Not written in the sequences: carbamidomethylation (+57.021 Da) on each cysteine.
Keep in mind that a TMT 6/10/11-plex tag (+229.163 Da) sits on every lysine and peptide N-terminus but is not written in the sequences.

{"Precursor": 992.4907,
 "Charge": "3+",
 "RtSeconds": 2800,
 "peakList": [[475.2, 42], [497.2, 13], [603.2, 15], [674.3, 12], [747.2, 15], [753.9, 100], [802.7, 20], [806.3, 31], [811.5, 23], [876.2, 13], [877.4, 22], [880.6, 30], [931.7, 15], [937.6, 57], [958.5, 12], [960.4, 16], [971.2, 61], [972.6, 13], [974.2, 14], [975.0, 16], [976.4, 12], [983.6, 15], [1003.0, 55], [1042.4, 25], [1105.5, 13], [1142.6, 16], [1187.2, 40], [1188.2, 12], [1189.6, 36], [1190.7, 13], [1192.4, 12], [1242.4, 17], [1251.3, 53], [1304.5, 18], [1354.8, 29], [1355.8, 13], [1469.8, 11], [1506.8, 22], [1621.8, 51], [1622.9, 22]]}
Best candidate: TPSTMENDSSNLDPSQAPSLAQPLVF [90%]
PTMs: only the fixed ones; Calculated monoisotopic mass: 2974.4433 Da; Share of listed intensity explained: 65%; From protein: Ubiquitin-associated protein 2-like (UBAP2L, Q14157); Protein positions: 291-316; Organism: Homo sapiens; Neutral mass: 2974.450 Da; Peptide ends: one end was not made by the enzyme; Stretches of unproven order: T1-M5, N7-D8, S10-L12, P14-A17, P18-L20, P23-F26
Annotated peaks: 753.9: b(12)^2+ | 971.2: y(9) | 1003.0: b(17)^2+ | 1251.3: b(22)^2+ | 1621.8: b(13) | 475.2: y(4) | 1187.2: b(21)^2+ | 1354.8: y(13) | 1042.4: y(10) or b(18)-H2O^2+ | 811.5: b(13)^2+ | 1622.9: b(13) iso1 | 1506.8: b(12) | 1142.6: b(20)-H2O^2+ | 603.2: y(5) | 747.2: b(5) | 1105.5: b(8) | 1355.8: y(13) iso1 | 876.2: b(6) | 497.2: b(3)-H2O | 1192.4: b(9) | 958.5: b(16)-H2O^2+ | 674.3: y(6) | 1469.8: y(14)

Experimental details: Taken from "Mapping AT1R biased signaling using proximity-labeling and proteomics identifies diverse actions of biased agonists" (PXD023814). In terms of species, the sample is from Homo sapiens. Sample conditions: material: cells (streptavidin-enriched proximity-labeled proteins); genotype: doxycycline-inducible AT1R-APEX overexpression; extract: biotin-streptavidin enrichment; method: TMT multiplexed labeling, Orbitrap. Enzymatic digestion was performed using trypsin. The data were collected using CID fragmentation. Fragments were measured at unit resolution, so match them within 0.5 m/z.